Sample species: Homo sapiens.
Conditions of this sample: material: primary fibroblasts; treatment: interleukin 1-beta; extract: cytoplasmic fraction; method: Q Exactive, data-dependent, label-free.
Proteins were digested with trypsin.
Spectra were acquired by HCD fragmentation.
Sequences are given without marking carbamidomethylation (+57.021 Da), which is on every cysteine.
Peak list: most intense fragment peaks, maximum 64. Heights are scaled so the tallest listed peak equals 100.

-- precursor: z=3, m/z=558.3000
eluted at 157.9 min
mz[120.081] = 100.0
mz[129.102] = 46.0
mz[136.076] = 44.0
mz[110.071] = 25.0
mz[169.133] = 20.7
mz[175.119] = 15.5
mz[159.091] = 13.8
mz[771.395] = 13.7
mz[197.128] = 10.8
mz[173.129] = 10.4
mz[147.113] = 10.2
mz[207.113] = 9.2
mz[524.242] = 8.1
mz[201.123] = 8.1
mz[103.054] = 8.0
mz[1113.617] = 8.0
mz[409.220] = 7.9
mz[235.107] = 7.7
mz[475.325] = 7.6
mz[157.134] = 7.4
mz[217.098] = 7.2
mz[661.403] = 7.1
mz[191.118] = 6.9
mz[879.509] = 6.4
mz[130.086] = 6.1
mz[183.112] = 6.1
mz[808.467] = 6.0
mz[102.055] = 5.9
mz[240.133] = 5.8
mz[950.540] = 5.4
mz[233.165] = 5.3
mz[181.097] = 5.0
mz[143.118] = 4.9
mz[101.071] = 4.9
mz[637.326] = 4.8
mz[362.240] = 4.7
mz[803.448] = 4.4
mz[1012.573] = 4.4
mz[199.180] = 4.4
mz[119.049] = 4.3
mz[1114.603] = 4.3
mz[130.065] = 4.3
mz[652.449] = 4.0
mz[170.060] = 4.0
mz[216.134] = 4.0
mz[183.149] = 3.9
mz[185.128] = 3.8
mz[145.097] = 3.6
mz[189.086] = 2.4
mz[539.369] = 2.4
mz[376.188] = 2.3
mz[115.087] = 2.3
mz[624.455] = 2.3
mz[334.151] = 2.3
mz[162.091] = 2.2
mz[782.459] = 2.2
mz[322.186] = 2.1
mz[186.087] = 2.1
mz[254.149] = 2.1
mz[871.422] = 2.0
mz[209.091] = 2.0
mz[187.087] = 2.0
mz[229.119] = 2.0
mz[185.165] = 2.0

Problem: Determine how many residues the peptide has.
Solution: Peptide length = 14 residues.

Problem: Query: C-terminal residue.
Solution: Residue: lysine (K).

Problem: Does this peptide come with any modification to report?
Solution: No, none.

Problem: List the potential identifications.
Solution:
* FSEPVYAAFWLSKK | 0.90

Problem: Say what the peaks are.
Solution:
102.055	imm. E
120.081	imm. F
129.102	y1-H2O
130.086	y1-NH3
136.076	imm. Y
147.113	y1
159.091	imm. W
169.133	int. PV-CO
173.129	int. LS-CO
183.112	int. LS-H2O
197.128	int. PV
201.123	int. LS
207.113	a2
216.134	int. SK
217.098	b2-H2O
235.107	b2
362.240	y3
475.325	y4
661.403	y5
808.467	y6
879.509	y7
950.540	y8
1113.617	y9

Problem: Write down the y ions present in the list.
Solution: y1, y3, y4, y5, y6, y7, y8 and y9.

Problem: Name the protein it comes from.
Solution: Tripartite motif-containing protein 16-like protein (TRIM16L, Q309B1), residues 310 to 323 (shared; other genes: 1).

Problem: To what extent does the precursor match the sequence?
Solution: From the calculated m/z, 558.2960, an error of +7.2 ppm follows.

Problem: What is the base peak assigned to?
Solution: The peak at m/z 120.081 is imm. F: the immonium ion of phenylalanine.